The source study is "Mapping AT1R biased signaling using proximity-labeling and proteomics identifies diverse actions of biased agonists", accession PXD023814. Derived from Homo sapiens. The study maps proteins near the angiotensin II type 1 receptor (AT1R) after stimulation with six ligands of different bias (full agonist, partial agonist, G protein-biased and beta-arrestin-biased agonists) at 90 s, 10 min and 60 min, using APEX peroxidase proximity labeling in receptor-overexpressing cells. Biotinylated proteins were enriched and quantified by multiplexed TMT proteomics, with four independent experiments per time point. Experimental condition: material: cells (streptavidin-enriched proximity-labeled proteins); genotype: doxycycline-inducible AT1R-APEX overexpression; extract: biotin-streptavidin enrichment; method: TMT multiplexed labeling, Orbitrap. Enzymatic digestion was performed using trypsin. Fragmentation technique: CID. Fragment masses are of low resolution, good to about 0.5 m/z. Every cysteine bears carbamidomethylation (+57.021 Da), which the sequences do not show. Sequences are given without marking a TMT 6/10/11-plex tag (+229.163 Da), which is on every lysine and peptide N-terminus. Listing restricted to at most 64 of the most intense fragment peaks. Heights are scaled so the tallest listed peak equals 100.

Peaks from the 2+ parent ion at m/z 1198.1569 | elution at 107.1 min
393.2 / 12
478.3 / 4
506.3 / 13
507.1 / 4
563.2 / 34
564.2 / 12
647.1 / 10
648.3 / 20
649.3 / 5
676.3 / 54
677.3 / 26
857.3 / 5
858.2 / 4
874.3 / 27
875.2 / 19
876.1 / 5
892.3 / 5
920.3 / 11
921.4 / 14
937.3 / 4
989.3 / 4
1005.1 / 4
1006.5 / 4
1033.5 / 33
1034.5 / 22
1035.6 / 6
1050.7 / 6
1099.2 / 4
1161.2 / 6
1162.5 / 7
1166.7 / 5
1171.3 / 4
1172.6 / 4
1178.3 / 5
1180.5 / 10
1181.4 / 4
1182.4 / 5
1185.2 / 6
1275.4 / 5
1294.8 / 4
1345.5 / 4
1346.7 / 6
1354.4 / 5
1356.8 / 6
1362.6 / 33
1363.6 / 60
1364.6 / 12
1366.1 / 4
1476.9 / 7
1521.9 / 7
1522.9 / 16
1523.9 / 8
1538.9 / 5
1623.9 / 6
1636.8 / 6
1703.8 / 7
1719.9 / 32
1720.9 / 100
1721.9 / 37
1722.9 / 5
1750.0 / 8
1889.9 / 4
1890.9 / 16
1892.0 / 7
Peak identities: 393.2 b1, 478.3 a2, 506.3 b2, 507.1 b2 isotope, 563.2 b3, 564.2 b3 isotope, 647.1 y5, 648.3 a4, 676.3 b4, 677.3 b4 isotope, 857.3 y7-NH3, 874.3 y7, 875.2 y7 isotope, 920.3 b6, 989.3 y8, 1033.5 b7, 1034.5 b7 isotope, 1345.5 y11-NH3, 1362.6 y11, 1521.9 b11, 1719.9 y14, 1720.9 a13, 1889.9 y16
ID: YIGLPFIPYLDNLPNFNR
Est. probability: 0.99
PTMs: only the fixed ones
Elemental formula: C113[13C]4H172N25[15N]O28
Precursor error: +2.2 ppm
Bonds covered: 9 of 17
Measured neutral mass: 2394.299 Da
Stretches of unproven order: P5-F6, P8-L10, N12-L13, P14-R18